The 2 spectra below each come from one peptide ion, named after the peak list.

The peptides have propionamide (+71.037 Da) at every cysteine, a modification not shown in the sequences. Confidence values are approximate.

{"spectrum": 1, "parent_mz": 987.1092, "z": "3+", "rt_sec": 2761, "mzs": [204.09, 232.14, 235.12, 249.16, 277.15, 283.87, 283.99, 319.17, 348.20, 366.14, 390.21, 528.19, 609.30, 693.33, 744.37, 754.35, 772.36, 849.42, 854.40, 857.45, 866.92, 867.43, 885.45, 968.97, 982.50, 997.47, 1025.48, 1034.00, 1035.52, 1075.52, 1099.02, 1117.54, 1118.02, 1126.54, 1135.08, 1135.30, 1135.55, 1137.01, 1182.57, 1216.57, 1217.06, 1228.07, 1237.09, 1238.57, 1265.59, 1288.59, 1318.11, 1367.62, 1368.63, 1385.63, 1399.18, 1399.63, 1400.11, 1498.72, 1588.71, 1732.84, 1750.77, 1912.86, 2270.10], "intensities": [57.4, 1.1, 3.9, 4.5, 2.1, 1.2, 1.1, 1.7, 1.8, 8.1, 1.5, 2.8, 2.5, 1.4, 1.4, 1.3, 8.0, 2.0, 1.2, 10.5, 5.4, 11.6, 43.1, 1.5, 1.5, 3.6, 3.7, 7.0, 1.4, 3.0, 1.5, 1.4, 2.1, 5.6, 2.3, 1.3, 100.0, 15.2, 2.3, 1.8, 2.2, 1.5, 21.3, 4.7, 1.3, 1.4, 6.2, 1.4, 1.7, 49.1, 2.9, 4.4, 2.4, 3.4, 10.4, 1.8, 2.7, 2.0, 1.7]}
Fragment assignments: 232.14 (y2 +GR), 319.17 (y3 +S), 390.21 (y4 +A), 277.15 (b2 +YL), 772.36 (b7), 885.45 (b8 +L), 982.50 (b9 +P), 754.35 (b7-H2O), 867.43 (b8-H2O), 249.16 (a2), 744.37 (a7), 857.45 (a8), 204.09 (HexNAc), 366.14 (HexHexNAc), 528.19 (Hex2HexNAc), 1034.00 (Y0²⁺), 1135.55 (Y1²⁺), 1237.09 (Y2²⁺), 1318.11 (Y3²⁺), 235.12 (PH internal), 348.20 (PHL internal)
Peptide matches:
* YLSSSPHLPPSSYFN[Glycan:HexNAc2Hex3]ASGR	0.90
PTMs: an N-glycan of composition HexNAc2Hex3 on N15
Calculated mass: 2958.3030 Da
Bonds covered: 7 of 18
Organism: Bos taurus

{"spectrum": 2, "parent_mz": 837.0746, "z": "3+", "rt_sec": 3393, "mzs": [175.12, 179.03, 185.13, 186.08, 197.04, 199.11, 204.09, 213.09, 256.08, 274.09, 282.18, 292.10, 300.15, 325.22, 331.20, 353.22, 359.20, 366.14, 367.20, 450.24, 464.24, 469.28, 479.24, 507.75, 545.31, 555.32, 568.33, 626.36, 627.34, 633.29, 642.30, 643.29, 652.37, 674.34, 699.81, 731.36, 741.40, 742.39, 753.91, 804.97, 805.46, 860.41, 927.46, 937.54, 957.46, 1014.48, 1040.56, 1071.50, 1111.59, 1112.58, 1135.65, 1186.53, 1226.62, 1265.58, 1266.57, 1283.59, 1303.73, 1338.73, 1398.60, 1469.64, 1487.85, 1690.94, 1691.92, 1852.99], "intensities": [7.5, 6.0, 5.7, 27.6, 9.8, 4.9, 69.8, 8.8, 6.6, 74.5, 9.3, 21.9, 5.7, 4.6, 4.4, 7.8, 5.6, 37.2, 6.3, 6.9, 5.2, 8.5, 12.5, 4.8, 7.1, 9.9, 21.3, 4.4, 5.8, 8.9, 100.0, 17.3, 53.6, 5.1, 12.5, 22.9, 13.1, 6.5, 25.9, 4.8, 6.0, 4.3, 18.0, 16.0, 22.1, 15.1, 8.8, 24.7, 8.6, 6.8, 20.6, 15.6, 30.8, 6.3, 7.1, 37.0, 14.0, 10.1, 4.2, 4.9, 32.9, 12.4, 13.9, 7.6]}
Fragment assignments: 175.12 (y1 +R), 359.20 (y3 +PS), 555.32 (y5 +PV), 626.36 (y6 +A), 937.54 (y9 +PTL), 469.28 (y9²⁺), 1135.65 (y11 +PT), 568.33 (y11²⁺), 1303.73 (y13 +PA), 652.37 (y13²⁺), 185.13 (b2 +AL), 282.18 (b3 +P), 353.22 (b4 +A), 325.22 (a4), 186.08 (HexNAc-H2O), 204.09 (HexNAc), 274.09 (NeuAc-H2O), 292.10 (NeuAc), 366.14 (HexHexNAc), 1487.85 (Y0), 1690.94 (Y1), 199.11 (PT internal), 300.15 (TPT internal), 367.20 (PAPT internal)
Peptide matches:
* ALPAPTPTLAPVPSR + O-linked sugar of composition HexNAc2Hex2NeuAc1 (+1021.360 Da) (site open)	0.90

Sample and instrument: Organism of origin: Bos taurus. The sample: strain: German Holstein; material: kidney cortex and medulla; medium: total mixed ration, 15% crude protein. enzyme=trypsin. The measurements were made on Q Exactive HF.